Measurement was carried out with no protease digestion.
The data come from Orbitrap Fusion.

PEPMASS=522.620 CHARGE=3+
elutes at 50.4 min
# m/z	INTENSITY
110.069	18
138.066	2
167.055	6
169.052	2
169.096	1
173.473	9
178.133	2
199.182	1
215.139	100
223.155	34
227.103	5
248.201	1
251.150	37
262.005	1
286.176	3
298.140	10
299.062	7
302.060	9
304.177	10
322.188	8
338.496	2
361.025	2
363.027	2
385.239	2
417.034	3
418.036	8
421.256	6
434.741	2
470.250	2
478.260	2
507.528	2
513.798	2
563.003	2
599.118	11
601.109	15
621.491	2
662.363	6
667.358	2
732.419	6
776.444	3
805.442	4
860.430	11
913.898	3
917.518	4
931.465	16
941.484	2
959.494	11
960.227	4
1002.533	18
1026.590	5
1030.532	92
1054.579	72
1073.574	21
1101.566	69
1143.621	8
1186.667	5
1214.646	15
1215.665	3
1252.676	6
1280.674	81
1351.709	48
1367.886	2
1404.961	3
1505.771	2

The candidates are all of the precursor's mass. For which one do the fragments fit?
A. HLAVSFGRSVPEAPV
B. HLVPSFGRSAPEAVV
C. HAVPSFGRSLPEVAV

It is A, HLAVSFGRSVPEAPV.

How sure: very strong, 99%
Matched peaks: 215.139 y2, 1280.674 b12, 1054.579 b10, 1351.709 b13, 251.150 b2, 223.155 a2, 110.069 immonium H, 304.177 b3-H2O, 298.140 PEA internal, 322.188 b3, 1252.676 a12, 421.256 b4, 227.103 PE internal, 1026.590 a10, 286.176 y3, 478.260 b9(2+), 434.741 b8(2+), 667.358 b13-H2O(2+), 169.096 AP internal